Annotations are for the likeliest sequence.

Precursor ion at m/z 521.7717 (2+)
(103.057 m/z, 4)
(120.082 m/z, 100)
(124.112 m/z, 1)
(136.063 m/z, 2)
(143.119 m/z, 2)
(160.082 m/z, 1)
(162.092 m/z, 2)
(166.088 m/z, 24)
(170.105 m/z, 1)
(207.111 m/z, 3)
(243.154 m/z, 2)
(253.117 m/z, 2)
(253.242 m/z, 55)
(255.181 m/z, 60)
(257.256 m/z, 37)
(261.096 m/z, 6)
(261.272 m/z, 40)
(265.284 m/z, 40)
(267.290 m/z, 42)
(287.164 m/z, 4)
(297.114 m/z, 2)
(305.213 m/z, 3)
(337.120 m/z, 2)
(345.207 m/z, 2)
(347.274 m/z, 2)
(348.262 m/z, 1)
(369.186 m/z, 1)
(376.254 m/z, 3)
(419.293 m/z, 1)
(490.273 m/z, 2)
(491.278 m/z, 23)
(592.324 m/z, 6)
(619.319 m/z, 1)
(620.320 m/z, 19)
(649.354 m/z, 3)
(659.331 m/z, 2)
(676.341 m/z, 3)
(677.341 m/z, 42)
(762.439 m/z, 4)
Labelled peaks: 120.08 [immonium F], 166.09 [y1], 253.12 [y2], 305.21 [intact tag], 348.26 [a1], 376.25 [b1], 491.28 [b2], 592.32 [a3], 620.32 [b3], 659.33 [b4-H2O], 677.34 [b4]
Best candidate: [TMTpro]-ADEGISF (high)
Modifications: a TMTpro tag on the N-terminus
Formula: C40[13C]7H72N8[15N]2O16
Calculated monoisotopic mass: 1041.5303 Da
Matched intensity: 41%
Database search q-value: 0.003
Measured neutral mass: 1041.529 Da
Order taken from the database: none

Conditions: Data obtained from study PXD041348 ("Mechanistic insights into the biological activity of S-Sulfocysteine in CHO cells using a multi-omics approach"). The sample was obtained from Cricetulus griseus. Recorded for this sample: run type: fraction series; strain: CHO-K1 GS; material: cells; extract: tryptic peptides, high pH reversed-phase fraction; fraction: fraction 1. enzyme=trypsin. Instrument | timsTOF Pro.